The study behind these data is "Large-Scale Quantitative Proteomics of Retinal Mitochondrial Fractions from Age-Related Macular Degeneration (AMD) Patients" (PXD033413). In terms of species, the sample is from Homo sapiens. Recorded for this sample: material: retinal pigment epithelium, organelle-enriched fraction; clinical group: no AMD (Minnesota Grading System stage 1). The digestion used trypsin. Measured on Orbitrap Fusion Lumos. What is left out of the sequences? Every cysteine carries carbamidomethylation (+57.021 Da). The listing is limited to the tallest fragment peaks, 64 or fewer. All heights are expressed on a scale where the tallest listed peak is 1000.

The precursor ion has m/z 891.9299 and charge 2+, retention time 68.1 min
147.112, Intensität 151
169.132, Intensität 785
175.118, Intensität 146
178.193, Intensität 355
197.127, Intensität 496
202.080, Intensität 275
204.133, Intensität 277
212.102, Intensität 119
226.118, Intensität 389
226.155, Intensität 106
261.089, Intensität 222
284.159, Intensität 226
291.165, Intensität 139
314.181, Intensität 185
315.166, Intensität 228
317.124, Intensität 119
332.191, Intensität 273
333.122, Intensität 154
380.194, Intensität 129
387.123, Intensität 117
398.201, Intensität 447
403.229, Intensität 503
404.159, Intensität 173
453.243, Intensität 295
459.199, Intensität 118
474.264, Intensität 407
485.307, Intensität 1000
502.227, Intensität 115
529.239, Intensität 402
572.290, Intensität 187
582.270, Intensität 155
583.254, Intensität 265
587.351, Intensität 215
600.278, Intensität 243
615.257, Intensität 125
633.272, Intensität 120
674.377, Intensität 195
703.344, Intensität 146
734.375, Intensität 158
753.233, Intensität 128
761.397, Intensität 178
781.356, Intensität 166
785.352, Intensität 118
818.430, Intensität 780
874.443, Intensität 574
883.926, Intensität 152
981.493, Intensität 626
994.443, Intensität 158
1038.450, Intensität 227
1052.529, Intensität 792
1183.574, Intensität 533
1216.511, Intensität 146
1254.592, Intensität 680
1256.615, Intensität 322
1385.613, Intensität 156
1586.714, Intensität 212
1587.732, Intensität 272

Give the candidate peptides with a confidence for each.
- PVSNMAMAYGSSLAAQGK (confidence 99%)

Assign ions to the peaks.
147.112: y1, 204.133: y2, 332.191: y3, 403.229: y4, 474.264: y5, 587.351: y6, 674.377: y7, 818.430: y9, 981.493: y10, 1052.529: y11, 1183.574: y12, 1586.714: y16, 197.127: b2, 284.159: b3, 398.201: b4, 529.239: b5, 600.278: b6, 314.181: y3-H2O, 315.166: y3-NH3, 785.352: y16-NH3^2+, 380.194: b4-H2O, 582.270: b6-H2O, 583.254: b6-NH3, 169.132: a2, 202.080: internal SN, 317.124: internal NMA, 333.122: internal SNM, 404.159: internal SNMA

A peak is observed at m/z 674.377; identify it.
At m/z 674.377 the ion is y7, which denotes the last 7 residues (SLAAQGK), charge 1+.

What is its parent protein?
Protein YIF1B (YIF1B, Q5BJH7), residues 76 to 93.